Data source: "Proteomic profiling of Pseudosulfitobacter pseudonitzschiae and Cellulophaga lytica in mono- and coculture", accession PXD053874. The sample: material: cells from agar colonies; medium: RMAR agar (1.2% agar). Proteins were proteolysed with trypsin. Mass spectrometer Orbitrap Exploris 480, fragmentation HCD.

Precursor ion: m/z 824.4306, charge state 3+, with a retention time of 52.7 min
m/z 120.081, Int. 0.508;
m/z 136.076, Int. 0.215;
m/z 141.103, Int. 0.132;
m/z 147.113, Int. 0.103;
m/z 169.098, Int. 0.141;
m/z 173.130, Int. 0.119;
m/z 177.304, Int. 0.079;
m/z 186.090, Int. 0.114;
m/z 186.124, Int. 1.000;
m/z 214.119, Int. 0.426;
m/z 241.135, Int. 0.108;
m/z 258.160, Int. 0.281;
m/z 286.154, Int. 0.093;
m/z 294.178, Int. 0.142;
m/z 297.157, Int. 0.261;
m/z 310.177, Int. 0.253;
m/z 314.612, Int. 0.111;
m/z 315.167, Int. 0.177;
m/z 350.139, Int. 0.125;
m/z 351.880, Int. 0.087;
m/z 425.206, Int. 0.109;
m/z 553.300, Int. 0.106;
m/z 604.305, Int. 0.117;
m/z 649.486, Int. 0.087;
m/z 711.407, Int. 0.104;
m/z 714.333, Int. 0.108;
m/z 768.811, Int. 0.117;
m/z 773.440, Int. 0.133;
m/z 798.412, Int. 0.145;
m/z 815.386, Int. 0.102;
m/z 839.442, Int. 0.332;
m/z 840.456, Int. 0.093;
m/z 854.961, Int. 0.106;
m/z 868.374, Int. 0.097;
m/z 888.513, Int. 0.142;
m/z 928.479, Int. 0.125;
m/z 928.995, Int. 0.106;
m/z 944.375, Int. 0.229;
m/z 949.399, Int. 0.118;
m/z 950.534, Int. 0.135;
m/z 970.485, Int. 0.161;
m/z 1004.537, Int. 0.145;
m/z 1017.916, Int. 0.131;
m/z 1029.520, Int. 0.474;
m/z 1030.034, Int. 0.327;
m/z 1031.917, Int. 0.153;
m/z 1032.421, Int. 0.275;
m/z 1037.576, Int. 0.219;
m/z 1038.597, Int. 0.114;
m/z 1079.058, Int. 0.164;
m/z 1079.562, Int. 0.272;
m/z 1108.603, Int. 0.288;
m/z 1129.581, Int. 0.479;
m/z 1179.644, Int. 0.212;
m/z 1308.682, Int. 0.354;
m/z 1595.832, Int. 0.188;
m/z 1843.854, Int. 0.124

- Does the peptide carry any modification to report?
  Modifications to report: none.

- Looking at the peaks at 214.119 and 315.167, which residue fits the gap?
  Observed 101.048, residue mass 101.048, matched to threonine (T).

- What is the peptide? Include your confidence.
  {"NVTVSDFLSSIEAASGINLKDYK": "99%"}

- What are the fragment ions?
  120.081 [F immonium], 136.076 [Y immonium], 147.113 [y(1)], 186.124 [a(2)], 214.119 [b(2)], 297.157 [b(3)-H2O], 310.177 [y(2)], 315.167 [b(3)], 425.206 [y(3)], 553.300 [y(4)], 798.412 [y(15) 2+], 854.961 [y(16) 2+], 950.534 [y(8)], 1029.520 [y(19) 2+], 1037.576 [y(9)], 1079.058 [y(20) 2+], 1079.562 [y(20) 2+ 13C], 1108.603 [y(10)], 1129.581 [y(21) 2+], 1179.644 [y(11)], 1308.682 [y(12)], 1595.832 [y(15)]

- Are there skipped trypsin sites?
  Missed cleavages: 1; C-terminal to K20.